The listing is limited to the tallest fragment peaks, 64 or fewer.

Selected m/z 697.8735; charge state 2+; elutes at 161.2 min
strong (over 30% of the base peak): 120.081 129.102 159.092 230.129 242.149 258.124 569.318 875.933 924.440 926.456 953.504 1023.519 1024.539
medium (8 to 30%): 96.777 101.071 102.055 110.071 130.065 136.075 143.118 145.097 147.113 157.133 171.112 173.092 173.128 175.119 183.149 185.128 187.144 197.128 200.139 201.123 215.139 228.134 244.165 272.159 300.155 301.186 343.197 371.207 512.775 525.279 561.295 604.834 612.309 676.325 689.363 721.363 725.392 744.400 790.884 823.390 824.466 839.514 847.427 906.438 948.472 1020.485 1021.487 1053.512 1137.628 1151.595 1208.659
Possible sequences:
1. WAIAEVLSH(cam)SPK [medium]
Observed mass: 1393.732 Da
Explained peaks: imm(E) 102.06, imm(H) 110.07, y1-H2O 129.10, y1 147.11, imm(W) 159.09, a2 230.13, y2 244.17, b2 258.12, internal AEV 300.16, b3 371.21, y9++ 512.78, y4 525.28, y10++ 569.32, y11++ 604.83, y5 612.31, precursor-NH3++ 689.36, y6 725.39, y7 824.47, y8 953.50, y9 1024.54, y10 1137.63, b10 1151.60, y11 1208.66

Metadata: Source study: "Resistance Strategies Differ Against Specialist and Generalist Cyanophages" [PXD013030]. Experimental condition: organism: Synechococcus; treatment: cyanophage infection. Proteins were proteolysed with trypsin. Peptides were fragmented with HCD and the spectra were recorded on Q Exactive.